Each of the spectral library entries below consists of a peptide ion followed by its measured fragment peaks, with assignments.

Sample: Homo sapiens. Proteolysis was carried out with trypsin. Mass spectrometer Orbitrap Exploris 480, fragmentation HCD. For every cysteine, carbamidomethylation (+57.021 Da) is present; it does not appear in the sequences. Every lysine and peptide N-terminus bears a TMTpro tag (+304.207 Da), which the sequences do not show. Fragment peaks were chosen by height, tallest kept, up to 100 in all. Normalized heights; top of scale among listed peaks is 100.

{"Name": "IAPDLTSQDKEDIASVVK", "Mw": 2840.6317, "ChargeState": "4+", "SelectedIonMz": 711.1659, "peakList": [[110.07,4],[120.08,5],[136.08,3],[159.09,5],[159.11,11,"internal-SV-CO"],[171.08,6,"internal-TS-H2O"],[171.15,3],[175.12,6],[187.11,4,"internal-SV"],[189.09,2,"internal-TS"],[201.12,6,"internal-DL-CO"],[213.09,12,"internal-PD"],[215.14,2,"internal-LT"],[216.10,6,"internal-SQ"],[227.07,3,"internal-ED-H2O"],[229.12,3,"internal-DL"],[230.17,23],[240.13,3],[244.09,4,"internal-QD"],[245.08,4,"internal-ED"],[254.15,2],[275.70,3,"y2++"],[305.21,20,"intact tag"],[326.17,3,"internal-PDL"],[331.12,4,"internal-SQD"],[351.21,3],[388.29,16],[388.73,3],[390.30,7,"a1"],[407.75,4],[409.21,5],[418.30,34,"b1"],[424.25,6],[435.27,3],[449.27,11],[450.32,4],[451.32,87,"y1"],[451.73,3],[458.28,13],[460.74,2],[478.79,3],[483.78,3],[488.33,4],[489.34,58,"b2"],[489.77,2],[492.79,8],[504.25,3],[536.77,2],[548.34,6,"internal-DK"],[548.37,3],[549.38,5],[550.39,100,"y2"],[562.35,3,"internal-KE"],[579.42,6],[629.34,4],[635.35,3],[649.46,12,"y3"],[659.37,4,"internal-DKE-H2O"],[670.34,3],[676.40,3,"internal-QDK"],[677.38,16,"internal-DKE"],[692.50,3],[700.41,5],[701.42,97,"b4"],[705.41,6],[736.49,22,"y4"],[750.39,3],[751.40,5],[763.42,3,"internal-SQDK"],[776.45,4],[786.51,4,"a5"],[792.41,20,"internal-DKED"],[807.53,13,"y5"],[814.50,38,"b5"],[839.49,5,"b10++"],[847.49,10],[897.54,5,"b6-H2O"],[903.44,4],[904.01,4,"b11++"],[905.49,3],[915.55,15,"b6"],[920.47,8],[947.45,3],[953.01,3,"b12-NH3++"],[961.52,22,"b12++"],[978.53,5],[984.57,4,"b7-H2O"],[988.54,3],[1002.58,4,"b7"],[1007.50,11],[1045.55,2],[1088.09,5,"b15-H2O++"],[1108.54,4],[1120.58,3],[1263.60,8],[1264.60,11],[1265.61,12],[1433.71,2],[1765.91,3],[1766.92,3]]}
Match confidence: almost certain

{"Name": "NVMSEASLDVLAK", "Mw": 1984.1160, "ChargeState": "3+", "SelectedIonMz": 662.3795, "peakList": [[110.07,15],[120.08,49],[136.08,23],[155.08,3],[157.13,3],[158.09,3],[159.08,10,"internal-AS"],[173.13,18,"internal-SL-CO"],[175.12,17],[183.08,5,"internal-EA-H2O"],[185.16,5],[187.11,7,"internal-DV-CO"],[189.09,4,"internal-SE-CO"],[199.07,12,"internal-SE-H2O"],[201.07,3],[201.09,4,"internal-EA"],[201.12,17,"internal-SL"],[202.08,3],[212.10,3],[215.10,5,"internal-DV"],[217.08,20,"internal-SE"],[229.12,8,"internal-LD"],[230.17,35],[237.16,9],[241.08,4],[252.10,5],[254.15,6],[259.09,13],[270.11,6,"internal-SEA-H2O"],[286.69,4],[288.12,6,"internal-SEA"],[288.20,7],[305.21,19,"intact tag"],[316.15,17,"internal-SLD"],[323.22,2],[325.19,17],[328.19,3,"internal-LDV"],[351.21,15],[357.14,8],[359.70,22],[368.70,11],[369.18,3],[376.25,21],[387.19,8,"internal-ASLD"],[388.29,7],[405.28,4],[415.73,6],[418.30,4],[419.26,23,"b1"],[424.22,31],[433.22,8],[433.27,15],[450.32,3],[451.32,84,"y1"],[468.74,8],[490.30,3],[490.33,9,"a2"],[494.25,4],[503.25,9],[506.33,4],[512.26,4],[516.31,6],[518.33,77,"b2"],[521.35,3],[522.36,100,"y2"],[534.32,17],[548.37,6],[551.35,9],[564.40,5],[572.37,28],[607.34,3],[618.35,3],[621.37,5,"a3"],[622.38,3],[628.34,14],[634.38,14],[635.44,46,"y3"],[644.37,4],[649.37,72,"b3"],[651.36,3],[701.41,32],[708.41,2,"a4"],[718.39,27,"b4-H2O"],[734.51,9,"y4"],[736.40,32,"b4"],[791.40,8],[830.46,18],[837.45,7,"a5"],[847.43,6,"b5-H2O"],[849.54,9,"y5"],[865.44,44,"b5"],[901.49,21],[908.48,3,"a6"],[922.45,6],[936.48,24,"b6"],[1005.50,32,"b7-H2O"],[1023.51,18,"b7"],[1048.56,4],[1064.51,4],[1251.62,16,"b9"]]}
Match confidence: almost certain

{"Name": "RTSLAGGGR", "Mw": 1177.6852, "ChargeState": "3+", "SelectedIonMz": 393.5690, "peakList": [[110.07,12],[112.09,50,"imm. R-NH3"],[113.07,14],[115.05,4],[115.09,39],[116.07,28],[118.06,5],[120.07,12],[140.08,6],[150.10,5],[151.10,8],[157.11,5,"y1-H2O"],[158.09,54,"y1-NH3"],[172.11,12],[173.09,9],[173.13,6],[175.12,58,"y1"],[197.10,7],[198.09,4],[215.11,24,"y2-NH3"],[215.13,12],[230.17,7],[231.16,13,"b1++"],[232.14,6,"y2"],[238.16,7],[267.69,6],[272.14,18,"y3-NH3"],[284.16,4],[287.17,4],[289.16,9,"y3"],[290.17,5],[298.68,5],[302.69,8],[305.21,7,"intact tag"],[307.20,5],[307.68,6],[311.15,6],[311.20,6],[312.13,6],[319.17,5],[322.24,6],[323.22,5],[329.16,22,"y4-NH3"],[346.18,53,"y4"],[367.75,10],[378.89,6],[381.74,4,"b4++"],[387.57,5,"precursor-H2O+++"],[400.19,16,"y5-NH3"],[403.26,4],[417.22,89,"y5"],[417.26,4,"b5++"],[419.29,4],[429.23,7],[444.29,15],[445.77,7,"b6++"],[460.28,6],[466.26,9],[474.28,10,"b7++"],[475.27,6],[489.78,4],[490.28,7],[502.28,6],[502.77,18],[503.28,21],[503.78,33],[511.29,55],[511.79,60],[512.29,80],[512.79,100],[525.28,7],[525.79,10],[527.33,5],[530.30,31,"y6"],[545.34,15,"b2-NH3"],[579.37,4],[599.33,5,"y7-H2O"],[604.37,5],[614.36,12],[617.34,40,"y7"],[628.33,4],[632.37,32,"b3-NH3"],[651.40,5],[674.35,7],[678.40,4],[679.40,4],[700.37,8,"y8-H2O"],[701.37,4],[718.38,77,"y8"],[736.42,4],[745.45,6,"b4-NH3"],[792.44,4],[793.44,5],[821.47,6],[849.46,6],[850.46,6],[857.46,10],[865.47,8],[867.48,8],[868.48,10]]}
Match confidence: almost certain